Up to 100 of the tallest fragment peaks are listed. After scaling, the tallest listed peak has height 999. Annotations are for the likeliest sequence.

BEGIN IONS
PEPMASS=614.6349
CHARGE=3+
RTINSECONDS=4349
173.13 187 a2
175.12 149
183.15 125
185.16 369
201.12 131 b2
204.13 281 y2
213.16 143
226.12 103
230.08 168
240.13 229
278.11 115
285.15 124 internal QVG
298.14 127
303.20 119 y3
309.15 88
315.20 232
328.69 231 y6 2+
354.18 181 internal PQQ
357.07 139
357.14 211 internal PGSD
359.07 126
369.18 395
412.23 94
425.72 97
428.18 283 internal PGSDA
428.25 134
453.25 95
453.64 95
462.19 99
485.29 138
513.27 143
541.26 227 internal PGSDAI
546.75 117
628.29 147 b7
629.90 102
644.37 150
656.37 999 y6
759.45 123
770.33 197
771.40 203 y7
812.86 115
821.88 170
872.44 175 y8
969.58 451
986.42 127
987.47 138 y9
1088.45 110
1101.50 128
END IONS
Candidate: LSPGSDAINDTDPQQVGK, firm
Mods: none; Molecular formula: C76H124N22O31; Monoisotopic mass: 1840.8803 Da; Error: +1.4 ppm; Explained intensity: 41%; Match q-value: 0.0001; From protein: Probable 2,3-bisphosphoglycerate-independent phosphoglycerate mutase (apgM, O66820); Organism: Aquifex aeolicus; Neutral mass: 1840.883 Da; Stretches of unproven order: L1-S2, P3-A7, I8-N9, P13-Q15, G17-K18

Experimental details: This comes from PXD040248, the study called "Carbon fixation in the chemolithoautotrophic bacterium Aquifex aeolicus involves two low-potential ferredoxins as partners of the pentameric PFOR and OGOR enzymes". In terms of species, the sample is from Aquifex aeolicus. Experimental condition: strain: VF5; material: cells; medium: SME mineral medium with thiosulfate under H2/CO2; time: late exponential phase; extract: total protein extract (5% SDS), S-Trap digestion. Protease: trypsin. Fragmentation by HCD; spectra measured on Q Exactive.